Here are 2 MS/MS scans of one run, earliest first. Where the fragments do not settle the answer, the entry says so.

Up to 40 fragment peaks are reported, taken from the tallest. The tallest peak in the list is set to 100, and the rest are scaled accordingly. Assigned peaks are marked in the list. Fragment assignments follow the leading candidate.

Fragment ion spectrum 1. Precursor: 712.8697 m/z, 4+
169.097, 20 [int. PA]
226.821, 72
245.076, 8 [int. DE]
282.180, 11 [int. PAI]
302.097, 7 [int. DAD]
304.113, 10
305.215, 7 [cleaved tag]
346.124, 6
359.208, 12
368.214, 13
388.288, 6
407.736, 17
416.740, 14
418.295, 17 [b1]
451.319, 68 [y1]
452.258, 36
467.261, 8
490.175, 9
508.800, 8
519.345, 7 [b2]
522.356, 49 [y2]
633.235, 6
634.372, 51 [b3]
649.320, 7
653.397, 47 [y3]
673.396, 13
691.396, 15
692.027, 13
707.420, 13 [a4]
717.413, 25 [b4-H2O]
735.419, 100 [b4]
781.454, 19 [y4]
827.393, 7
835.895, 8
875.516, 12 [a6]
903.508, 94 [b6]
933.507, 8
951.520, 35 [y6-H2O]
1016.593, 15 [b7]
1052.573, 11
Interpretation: [TMTpro]-LTDTPAIVTTDADEMSTQMAK[TMTpro] via the M+1 peak (prob. 0.99)
Theoretical neutral mass: 2846.4539 Da; Share of listed intensity explained: 67%; Residues the ladder does not order: P5-A6, V8-T17

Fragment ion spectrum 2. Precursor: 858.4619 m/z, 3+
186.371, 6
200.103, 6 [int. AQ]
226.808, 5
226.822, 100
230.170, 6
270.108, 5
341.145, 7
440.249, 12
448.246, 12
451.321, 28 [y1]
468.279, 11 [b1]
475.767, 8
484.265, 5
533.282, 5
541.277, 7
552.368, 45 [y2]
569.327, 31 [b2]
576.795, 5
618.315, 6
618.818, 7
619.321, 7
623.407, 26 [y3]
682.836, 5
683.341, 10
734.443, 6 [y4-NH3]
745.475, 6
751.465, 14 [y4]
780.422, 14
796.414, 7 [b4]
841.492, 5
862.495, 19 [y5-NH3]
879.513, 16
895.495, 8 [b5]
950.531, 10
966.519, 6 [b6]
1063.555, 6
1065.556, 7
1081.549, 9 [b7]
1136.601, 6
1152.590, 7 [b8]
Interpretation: [TMTpro]-YTP[Oxidation]NVADATEAQIQQATK[TMTpro] (prob. 0.40) / anything else (prob. 0.60)

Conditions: Enzyme used for proteolysis: trypsin. The mass spectrometer used for acquisition was Orbitrap Fusion Lumos.